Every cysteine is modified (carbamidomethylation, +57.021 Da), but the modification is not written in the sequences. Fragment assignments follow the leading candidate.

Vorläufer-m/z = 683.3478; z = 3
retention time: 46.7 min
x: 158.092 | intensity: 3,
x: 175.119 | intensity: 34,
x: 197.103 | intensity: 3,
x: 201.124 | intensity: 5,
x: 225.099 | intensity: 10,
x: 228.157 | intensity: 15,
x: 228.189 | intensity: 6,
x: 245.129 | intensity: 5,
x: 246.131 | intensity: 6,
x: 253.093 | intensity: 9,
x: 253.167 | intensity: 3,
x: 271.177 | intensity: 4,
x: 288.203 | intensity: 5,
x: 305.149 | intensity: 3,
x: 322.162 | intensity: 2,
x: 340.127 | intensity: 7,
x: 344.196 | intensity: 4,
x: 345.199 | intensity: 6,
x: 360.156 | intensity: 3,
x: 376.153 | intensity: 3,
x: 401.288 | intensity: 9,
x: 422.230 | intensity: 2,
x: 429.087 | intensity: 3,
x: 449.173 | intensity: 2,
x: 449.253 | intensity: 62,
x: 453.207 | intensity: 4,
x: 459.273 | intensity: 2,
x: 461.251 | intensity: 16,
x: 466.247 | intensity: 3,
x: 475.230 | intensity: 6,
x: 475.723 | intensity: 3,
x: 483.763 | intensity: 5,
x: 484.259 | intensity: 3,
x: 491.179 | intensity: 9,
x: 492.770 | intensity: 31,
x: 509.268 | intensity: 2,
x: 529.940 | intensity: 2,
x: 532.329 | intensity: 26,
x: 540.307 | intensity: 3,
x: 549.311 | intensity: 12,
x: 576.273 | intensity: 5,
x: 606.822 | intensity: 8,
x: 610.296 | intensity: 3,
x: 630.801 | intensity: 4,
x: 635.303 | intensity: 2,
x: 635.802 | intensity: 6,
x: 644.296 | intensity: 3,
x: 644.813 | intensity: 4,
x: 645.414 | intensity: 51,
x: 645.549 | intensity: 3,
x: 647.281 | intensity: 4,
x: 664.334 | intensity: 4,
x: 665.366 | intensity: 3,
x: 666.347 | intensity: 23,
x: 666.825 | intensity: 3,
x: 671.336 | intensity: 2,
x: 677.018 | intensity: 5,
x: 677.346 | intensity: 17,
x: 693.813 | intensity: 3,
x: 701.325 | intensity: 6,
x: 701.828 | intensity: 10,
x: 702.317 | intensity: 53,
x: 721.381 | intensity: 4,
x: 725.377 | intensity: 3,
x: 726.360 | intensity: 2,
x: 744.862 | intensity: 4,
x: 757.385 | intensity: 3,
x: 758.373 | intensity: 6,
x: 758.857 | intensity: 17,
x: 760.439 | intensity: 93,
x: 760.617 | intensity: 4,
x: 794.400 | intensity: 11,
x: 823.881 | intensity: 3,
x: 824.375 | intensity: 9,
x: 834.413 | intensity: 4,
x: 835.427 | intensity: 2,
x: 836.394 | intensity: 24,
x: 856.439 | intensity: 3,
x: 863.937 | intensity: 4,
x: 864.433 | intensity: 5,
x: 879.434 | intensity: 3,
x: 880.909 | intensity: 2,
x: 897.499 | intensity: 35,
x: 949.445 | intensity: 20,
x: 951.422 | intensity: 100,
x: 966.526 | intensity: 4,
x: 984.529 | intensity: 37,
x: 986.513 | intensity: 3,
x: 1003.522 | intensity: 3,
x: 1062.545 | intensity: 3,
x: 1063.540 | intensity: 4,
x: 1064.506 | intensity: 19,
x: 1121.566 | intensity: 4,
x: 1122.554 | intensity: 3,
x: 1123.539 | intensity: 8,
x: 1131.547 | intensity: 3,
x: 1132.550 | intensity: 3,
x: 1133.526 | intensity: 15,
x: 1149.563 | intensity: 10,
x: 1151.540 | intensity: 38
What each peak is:
mz,ion
175.119,y1 +R
288.203,y2 +L
401.288,y3 +L
532.329,y4 +M
645.414,y5 +L
760.439,y6 +D
897.499,y7 +H
449.253,y7 2+
984.529,y8 +S
492.770,y8 2+
549.311,y9 2+ +I
606.822,y10 2+ +D
664.334,y11 2+ +D
794.400,y13 2+ +PY
305.149,b2 +[+27.9949]-YL
461.251,b3 +R
836.394,b6 +PYD
951.422,b7 +D
1064.506,b8 +I
1151.540,b9 +S
576.273,b9 2+
702.317,b11 2+ +HD
758.857,b12 2+ +L
824.375,b13 2+ +M
158.092,y1-NH3
271.177,y2-NH3
966.526,y8-H2O
483.763,y8-H2O 2+
484.259,y8-NH3 2+
540.307,y9-H2O 2+
863.937,y14-NH3 2+
1133.526,b9-H2O
635.802,b10-H2O 2+
1123.539,a9
677.346,precursor-H2O 3+
197.103,int(SH-CO)
201.124,int(IS)
225.099,int(SH)
253.093,int(HD)
340.127,int(SHD)
360.156,int(DLM)
376.153,int(PYD)
453.207,int(DISH)
491.179,int(PYDD)
864.433,y14-NH3 2+ iso1
Proposed peptide: [+27.9949]-YLRPYDDISHDLMLLR (75%); else another sequence or form (25%)
Precursor neutral mass: 2047.022 Da

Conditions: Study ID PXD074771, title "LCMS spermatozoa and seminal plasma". Sample from Equus caballus. Paired proteomic comparison of seminal plasma and spermatozoa fractions obtained from the same ejaculates of adult stallions. The aim is to compare abundance-based functional specialization between the two semen compartments. Sample details: material: seminal plasma. The proteins were cleaved with trypsin. How were the spectra acquired? On Q Exactive HF, using HCD.